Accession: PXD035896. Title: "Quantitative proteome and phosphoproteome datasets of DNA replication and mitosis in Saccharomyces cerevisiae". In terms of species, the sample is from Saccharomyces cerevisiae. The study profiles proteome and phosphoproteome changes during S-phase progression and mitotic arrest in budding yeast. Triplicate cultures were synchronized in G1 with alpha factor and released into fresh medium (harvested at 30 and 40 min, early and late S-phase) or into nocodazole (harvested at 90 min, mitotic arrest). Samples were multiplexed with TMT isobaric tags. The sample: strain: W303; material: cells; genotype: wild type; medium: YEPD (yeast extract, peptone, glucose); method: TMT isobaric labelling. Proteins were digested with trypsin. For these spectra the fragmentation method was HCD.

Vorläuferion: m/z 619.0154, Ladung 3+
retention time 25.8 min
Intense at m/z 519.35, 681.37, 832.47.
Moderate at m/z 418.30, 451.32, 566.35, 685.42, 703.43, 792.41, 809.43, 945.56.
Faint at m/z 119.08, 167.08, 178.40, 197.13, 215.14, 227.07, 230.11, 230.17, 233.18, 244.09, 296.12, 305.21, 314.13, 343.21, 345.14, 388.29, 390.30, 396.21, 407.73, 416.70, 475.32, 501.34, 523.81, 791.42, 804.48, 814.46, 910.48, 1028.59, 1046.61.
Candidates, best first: {"[TMTpro]-ITPSELTQDDK[TMTpro]": "99%"}
Precursor error: +0.7 ppm; Share of listed intensity explained: 89%; Cleavages seen: 9 of 10; Protein match: Cell wall synthesis protein KRE9 (KRE9, P39005); Residues: 84-94; Protein's organism: Saccharomyces cerevisiae; Neutral mass: 1854.024 Da; Residues whose order the peaks leave open: P3-S4
Peak annotations: y1 451.32; y2 566.35; y3 681.37; y4 809.43; y5 910.48; b1 418.30; b2 519.35; b4 703.43; b5 832.47; b6 945.56; b7 1046.61; y4-H2O 791.42; y4-NH3 792.41; y4-H2O++ 396.21; b2-H2O 501.34; b4-H2O 685.42; b5-H2O 814.46; b7-H2O 1028.59; a1 390.30; a5 804.48; int(LT-H2O) 197.13; int(LT) 215.14; int(TQ) 230.11; int(QD) 244.09; int(PSE-H2O) 296.12; int(PSE) 314.13; int(TQD) 345.14; tag ion 305.21